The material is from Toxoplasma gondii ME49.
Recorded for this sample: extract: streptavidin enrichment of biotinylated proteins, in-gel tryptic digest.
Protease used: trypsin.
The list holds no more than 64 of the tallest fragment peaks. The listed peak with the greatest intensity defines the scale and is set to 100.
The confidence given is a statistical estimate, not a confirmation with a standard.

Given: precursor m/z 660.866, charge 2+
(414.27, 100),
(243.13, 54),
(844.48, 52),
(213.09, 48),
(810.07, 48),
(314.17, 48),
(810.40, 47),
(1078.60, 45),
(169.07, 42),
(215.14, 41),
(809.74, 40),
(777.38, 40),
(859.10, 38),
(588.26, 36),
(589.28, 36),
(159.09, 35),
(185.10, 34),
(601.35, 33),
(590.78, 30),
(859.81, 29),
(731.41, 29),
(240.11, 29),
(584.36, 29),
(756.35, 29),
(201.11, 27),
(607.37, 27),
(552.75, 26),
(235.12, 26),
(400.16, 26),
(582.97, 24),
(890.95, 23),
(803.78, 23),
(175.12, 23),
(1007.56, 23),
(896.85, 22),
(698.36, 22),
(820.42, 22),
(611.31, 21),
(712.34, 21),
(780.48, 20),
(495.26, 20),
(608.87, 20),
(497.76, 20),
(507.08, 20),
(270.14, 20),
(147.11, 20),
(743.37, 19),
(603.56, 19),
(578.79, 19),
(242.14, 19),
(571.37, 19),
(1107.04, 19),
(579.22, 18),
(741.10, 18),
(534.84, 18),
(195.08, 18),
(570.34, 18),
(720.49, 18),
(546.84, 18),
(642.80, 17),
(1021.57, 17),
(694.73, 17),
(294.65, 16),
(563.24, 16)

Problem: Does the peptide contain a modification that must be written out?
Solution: Yes. On the peptide: oxidation on M6.

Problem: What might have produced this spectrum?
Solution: IEAYLM(ox)AVPGLK 99%

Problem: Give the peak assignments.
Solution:
147.11  y1
215.14  a2
243.13  b2
314.17  b3
414.27  y4
731.41  y7
1007.56  y9
1078.60  y10